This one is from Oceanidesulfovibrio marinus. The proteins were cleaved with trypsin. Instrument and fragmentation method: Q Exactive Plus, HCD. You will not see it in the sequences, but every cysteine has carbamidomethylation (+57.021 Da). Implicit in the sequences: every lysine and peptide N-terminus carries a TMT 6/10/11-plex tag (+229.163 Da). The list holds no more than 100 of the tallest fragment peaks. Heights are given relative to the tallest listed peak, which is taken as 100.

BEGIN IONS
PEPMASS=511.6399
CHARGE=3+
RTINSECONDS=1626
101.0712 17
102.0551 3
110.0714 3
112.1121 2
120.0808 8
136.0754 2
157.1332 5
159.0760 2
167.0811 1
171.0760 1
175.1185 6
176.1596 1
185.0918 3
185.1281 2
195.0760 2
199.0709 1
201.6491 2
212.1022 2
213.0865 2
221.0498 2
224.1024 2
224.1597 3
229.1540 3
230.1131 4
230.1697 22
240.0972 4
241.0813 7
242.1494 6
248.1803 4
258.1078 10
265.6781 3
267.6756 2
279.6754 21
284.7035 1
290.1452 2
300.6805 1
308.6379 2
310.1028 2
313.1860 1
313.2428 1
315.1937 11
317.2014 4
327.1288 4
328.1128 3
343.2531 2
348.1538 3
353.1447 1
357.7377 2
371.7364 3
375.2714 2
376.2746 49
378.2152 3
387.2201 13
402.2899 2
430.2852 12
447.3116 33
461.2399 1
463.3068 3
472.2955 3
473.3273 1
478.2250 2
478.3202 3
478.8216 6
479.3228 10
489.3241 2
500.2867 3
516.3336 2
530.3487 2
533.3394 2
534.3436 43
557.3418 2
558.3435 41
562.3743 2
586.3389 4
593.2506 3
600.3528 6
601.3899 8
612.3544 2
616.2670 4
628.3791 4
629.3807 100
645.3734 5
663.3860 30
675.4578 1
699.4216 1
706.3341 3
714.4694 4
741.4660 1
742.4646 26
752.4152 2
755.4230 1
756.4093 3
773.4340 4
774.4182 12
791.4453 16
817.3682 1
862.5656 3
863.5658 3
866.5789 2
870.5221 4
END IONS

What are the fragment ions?
y1 = 376.27 | y2 = 447.31 | y2^2 = 224.16 | y3 = 534.34 | y3^2 = 267.68 | y4 = 663.39 | y5 = 791.45 | b1 = 317.20 | b2 = 430.29 | b3 = 558.34 | b4 = 629.38 | b5 = 742.46 | b6 = 870.52 | y3-H2O = 516.33 | y4-H2O = 645.37 | y5-H2O = 773.43 | y5-NH3 = 774.42 | y5-H2O^2 = 387.22 | b4-NH3 = 612.35 | a2 = 402.29 | a3 = 530.35 | a4 = 601.39 | a5 = 714.47 | int AI-CO = 157.13 | int SA = 159.08 | int AI = 185.13 | int QE-CO = 230.11 | int QE-H2O = 240.10 | int IQ = 242.15 | int QE = 258.11 | int IQA = 313.19 | imm Q = 101.07 | imm E = 102.06 | cleaved tag = 230.17

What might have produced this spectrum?
SIQAIQESAK (confidence 0.99)

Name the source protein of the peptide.
PAS domain-containing protein (E8L03_18510, A0ABX6NJG5), residues 658 to 667; number of other genes with the same peptide: 1.